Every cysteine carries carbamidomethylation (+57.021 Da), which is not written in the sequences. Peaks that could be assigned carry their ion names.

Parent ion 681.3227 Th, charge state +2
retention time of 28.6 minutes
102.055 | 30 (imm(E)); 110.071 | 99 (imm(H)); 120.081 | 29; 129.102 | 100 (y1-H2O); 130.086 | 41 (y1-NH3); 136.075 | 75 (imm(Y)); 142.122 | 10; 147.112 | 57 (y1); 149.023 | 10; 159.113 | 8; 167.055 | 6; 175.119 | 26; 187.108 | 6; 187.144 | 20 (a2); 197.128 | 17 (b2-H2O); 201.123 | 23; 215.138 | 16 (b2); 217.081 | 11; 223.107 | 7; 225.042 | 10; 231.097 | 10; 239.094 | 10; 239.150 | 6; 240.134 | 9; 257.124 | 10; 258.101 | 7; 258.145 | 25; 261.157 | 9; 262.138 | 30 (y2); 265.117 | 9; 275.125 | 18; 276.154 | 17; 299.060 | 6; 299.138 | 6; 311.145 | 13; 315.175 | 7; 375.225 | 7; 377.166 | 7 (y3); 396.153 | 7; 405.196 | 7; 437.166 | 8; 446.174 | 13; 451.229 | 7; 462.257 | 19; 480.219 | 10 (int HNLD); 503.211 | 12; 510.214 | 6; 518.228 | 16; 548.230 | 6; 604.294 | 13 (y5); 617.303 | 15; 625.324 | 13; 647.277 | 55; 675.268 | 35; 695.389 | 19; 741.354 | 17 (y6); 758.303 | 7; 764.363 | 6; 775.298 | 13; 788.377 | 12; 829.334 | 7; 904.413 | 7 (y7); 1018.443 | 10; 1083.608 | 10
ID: ITENYHNLDDK (confidence 99%)
Elemental formula: C58H88N16O22; Theoretical neutral mass: 1360.6259 Da; Error: +3.6 ppm; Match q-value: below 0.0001; Taxon: Schistosoma mansoni; Order not shown by the fragments: I1-T2, E3-N4, N7-L8

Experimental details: Source species: Schistosoma mansoni. Sample details: material: male head; time: adult, 45 days after mouse infection; sex: male. The proteins had been digested by trypsin.